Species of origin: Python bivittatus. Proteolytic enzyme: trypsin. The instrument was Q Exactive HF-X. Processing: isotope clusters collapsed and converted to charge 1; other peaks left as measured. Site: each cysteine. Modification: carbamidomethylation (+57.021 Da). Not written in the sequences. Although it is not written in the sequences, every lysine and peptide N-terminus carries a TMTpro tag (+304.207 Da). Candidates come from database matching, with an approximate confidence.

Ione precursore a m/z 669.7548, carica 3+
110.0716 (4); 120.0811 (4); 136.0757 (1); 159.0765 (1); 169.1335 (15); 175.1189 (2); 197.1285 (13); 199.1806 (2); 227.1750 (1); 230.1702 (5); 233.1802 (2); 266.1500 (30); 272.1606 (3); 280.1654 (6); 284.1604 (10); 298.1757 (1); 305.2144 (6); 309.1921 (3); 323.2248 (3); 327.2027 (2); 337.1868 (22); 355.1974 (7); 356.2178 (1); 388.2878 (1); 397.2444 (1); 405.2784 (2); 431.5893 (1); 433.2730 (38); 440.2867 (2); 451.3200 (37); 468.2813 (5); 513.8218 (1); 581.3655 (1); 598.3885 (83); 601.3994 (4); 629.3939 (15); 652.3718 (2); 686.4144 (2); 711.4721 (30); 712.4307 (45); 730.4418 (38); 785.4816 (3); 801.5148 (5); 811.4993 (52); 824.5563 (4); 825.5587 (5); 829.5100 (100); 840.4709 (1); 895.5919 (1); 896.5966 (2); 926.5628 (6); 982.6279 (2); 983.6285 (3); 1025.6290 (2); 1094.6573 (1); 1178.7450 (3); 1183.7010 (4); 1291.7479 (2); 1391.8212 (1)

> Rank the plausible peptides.
QPVTVPVSALIFK, very strong

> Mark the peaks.
b5 (829.5100); y2 (598.3885); b5-H2O (811.4993); b4-H2O (712.4307); b4 (730.4418); b1 (433.2730); y1 (451.3200); y3 (711.4721); internal-PVS-H2O (266.1500); internal-PV-CO (169.1335); b3 (629.3939); internal-PV (197.1285); internal-PVS (284.1604); internal-PVSA (355.1974); b6 (926.5628); internal-PVT-H2O (280.1654); whole tag (305.2144); internal-PVSAL (468.2813); a5 (801.5148); y4 (824.5563); imm F (120.0811); a3 (601.3994); b9 (1183.7010); y8 (1178.7450); internal-SAL (272.1606); y6 13C (983.6285); b7 (1025.6290); y6 (982.6279); internal-LI-CO (199.1806); a1 (405.2784); internal-SA (159.0765); b8-H2O (1094.6573); y2-NH3 (581.3655); y5 (895.5919); internal-PVT (298.1757); internal-LI (227.1750); internal-PVTV (397.2444)

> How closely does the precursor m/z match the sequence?
By calculation the m/z is 669.7548, which means an error of 0.0 ppm.